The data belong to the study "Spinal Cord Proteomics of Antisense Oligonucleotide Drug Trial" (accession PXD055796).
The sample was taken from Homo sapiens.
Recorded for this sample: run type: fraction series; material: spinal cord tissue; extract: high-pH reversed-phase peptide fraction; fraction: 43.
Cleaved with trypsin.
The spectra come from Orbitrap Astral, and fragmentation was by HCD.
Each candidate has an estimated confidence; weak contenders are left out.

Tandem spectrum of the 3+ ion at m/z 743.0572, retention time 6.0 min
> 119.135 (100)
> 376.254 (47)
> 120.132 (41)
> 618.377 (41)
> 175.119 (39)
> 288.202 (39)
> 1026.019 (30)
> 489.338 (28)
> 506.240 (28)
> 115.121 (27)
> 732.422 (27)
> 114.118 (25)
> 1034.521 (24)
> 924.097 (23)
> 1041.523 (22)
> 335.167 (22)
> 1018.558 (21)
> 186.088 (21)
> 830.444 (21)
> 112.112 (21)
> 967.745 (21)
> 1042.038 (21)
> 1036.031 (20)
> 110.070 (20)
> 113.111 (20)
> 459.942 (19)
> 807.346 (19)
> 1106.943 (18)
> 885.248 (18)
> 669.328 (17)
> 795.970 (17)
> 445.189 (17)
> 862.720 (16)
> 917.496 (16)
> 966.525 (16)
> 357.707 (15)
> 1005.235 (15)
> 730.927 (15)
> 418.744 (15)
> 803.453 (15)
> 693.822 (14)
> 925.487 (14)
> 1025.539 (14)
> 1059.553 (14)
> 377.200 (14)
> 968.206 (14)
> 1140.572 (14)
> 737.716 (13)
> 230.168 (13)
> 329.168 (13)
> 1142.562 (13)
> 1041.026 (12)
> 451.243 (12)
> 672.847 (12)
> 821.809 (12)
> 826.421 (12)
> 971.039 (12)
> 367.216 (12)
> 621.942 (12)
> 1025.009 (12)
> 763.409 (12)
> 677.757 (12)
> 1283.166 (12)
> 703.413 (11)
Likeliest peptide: [TMTpro]-ALENANAVSEGVVHEDLR
Conf.: very high
Not ruled out: none
PTMs: a TMTpro tag on the N-terminus
Formula: C88[13C]7H156N26[15N]2O33
Error: -3.0 ppm
Share of listed intensity explained: 25%
Neutral mass: 2226.150 Da
Termini: one end was not made by the enzyme
Order not fixed by the main ion series: A7-V8, S9-V13, H14-D16
Assigned peaks: 175.119: y1+, 288.202: y2+, 669.328: y5+, 335.167: y5++, 1140.572: y10+, 376.254: b1+, 489.338: b2+, 618.377: b3+, 732.422: b4+, 803.453: b5+, 917.496: b6+, 110.070: imm H